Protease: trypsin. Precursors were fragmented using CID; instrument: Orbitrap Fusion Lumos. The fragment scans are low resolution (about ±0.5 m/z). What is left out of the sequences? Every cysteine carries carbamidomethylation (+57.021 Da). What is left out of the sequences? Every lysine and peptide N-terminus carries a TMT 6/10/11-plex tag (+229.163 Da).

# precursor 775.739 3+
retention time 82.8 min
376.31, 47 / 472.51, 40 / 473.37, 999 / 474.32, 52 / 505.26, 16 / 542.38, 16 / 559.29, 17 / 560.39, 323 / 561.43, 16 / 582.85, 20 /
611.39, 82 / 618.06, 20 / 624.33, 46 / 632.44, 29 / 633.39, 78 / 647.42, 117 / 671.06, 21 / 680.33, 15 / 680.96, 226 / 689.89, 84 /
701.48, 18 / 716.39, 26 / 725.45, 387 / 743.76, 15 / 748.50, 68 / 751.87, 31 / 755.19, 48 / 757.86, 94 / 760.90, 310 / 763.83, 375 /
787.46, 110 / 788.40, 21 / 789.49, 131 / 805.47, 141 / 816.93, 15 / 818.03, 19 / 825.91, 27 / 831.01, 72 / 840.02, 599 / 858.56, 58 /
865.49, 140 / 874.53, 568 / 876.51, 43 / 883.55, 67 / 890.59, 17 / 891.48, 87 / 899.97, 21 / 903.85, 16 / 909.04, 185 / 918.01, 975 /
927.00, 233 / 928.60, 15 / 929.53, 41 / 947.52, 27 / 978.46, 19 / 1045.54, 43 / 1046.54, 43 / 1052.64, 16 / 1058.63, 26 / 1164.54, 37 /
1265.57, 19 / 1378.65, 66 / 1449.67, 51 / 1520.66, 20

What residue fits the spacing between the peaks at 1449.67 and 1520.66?
The two peaks differ by 70.99; this matches alanine (A), residue mass 71.04.

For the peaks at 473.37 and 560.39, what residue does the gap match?
The two peaks differ by 87.02; this matches serine (S), residue mass 87.03.

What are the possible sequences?
DSSLCVSGETLAAGTSSPK (99%)

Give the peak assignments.
ion	m/z
y1	376.31
y2	473.37
y3	560.39
y3 13C	561.43
b9^2	582.85
b10-H2O^2	624.33
b4	632.44
b10^2	633.39
y4	647.42
b11-H2O^2	680.96
b11^2	689.89
b12-H2O^2	716.39
b12^2	725.45
y5	748.50
b13-H2O^2	751.87
b13^2	760.90
y6-H2O	787.46
y6-H2O 13C	788.40
b14^2	789.49
y6	805.47
b15-H2O^2	831.01
b15^2	840.02
y7-H2O	858.56
b16-H2O^2	874.53
y7	876.51
b16^2	883.55
b6	891.48
b17-H2O^2	918.01
b17^2	927.00
y8-H2O	929.53
b7	978.46
b9	1164.54
b10	1265.57
b11	1378.65
b12	1449.67
b13	1520.66

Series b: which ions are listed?
b4, b6, b7, b9, b10, b11, b12, b13, b14, b15, b16 and b17.